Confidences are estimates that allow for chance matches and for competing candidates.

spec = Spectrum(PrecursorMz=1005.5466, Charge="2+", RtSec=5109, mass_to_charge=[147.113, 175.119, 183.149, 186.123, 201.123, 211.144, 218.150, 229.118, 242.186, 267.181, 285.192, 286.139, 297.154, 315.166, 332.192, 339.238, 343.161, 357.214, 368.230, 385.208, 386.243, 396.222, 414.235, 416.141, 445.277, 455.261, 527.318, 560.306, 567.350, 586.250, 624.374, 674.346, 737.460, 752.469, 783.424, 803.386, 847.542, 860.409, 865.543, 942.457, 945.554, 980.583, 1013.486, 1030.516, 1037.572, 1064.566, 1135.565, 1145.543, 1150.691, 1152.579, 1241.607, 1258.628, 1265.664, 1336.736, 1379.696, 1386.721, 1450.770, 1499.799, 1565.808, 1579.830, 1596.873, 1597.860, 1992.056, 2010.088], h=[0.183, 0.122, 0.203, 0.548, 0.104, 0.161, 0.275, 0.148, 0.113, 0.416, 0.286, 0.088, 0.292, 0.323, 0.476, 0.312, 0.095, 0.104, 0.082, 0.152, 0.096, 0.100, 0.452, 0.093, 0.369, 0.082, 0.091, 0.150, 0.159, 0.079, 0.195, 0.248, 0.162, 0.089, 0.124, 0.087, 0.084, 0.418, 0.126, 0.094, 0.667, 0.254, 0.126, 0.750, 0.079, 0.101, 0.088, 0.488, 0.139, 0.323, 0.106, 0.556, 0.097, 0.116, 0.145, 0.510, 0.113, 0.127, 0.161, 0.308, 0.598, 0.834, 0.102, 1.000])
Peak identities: y1 +K (147.113); y2 +A (218.150); y3 +N (332.192); y4 +L (445.277); y5 +D (560.306); y6 +N (674.346); y7 +E (803.386); y8 +G (860.409); y10 +GL (1030.516); y11 +D (1145.543); y12 +L (1258.628); y13 +K (1386.721); y14 +L (1499.799); y15 +P (1596.873); b2 +GK (186.123); b3 +V (285.192); b4 +E (414.235); b6 +PL (624.374); b7 +K (752.469); b8 +L (865.543); b9 +D (980.583); b11 +GL (1150.691); b13 +GE (1336.736); b14 +N (1450.770); b15 +D (1565.808); b15²⁺ (783.424); y2-NH3 (201.123); y3-NH3 (315.166); y10-NH3 (1013.486); y12-NH3 (1241.607); y15-NH3 (1579.830); b3-H2O (267.181); b4-H2O (396.222); b8-H2O (847.542); p (2010.088); int PL-CO (183.149); int PL (211.144); int VE (229.118); int LK (242.186); int LDG (286.139); int PLK (339.238); int NDL (343.161); int KVE (357.214); int GEND (416.141); int PLKLD (567.350)
Best hit: GKVEPLKLDGLGENDLNAK
Reliability: 99%
Molecular formula: C87H148N24O30 | Mass error: -0.3 ppm | Backbone bonds with an ion: 16 of 18 | Precursor neutral mass: 2009.079 Da

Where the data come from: The biological material was derived from Schistosoma mansoni. Sample conditions: material: male posterior third (back end); time: adult, 45 days after mouse infection; sex: male. Digestion of the proteins employed trypsin.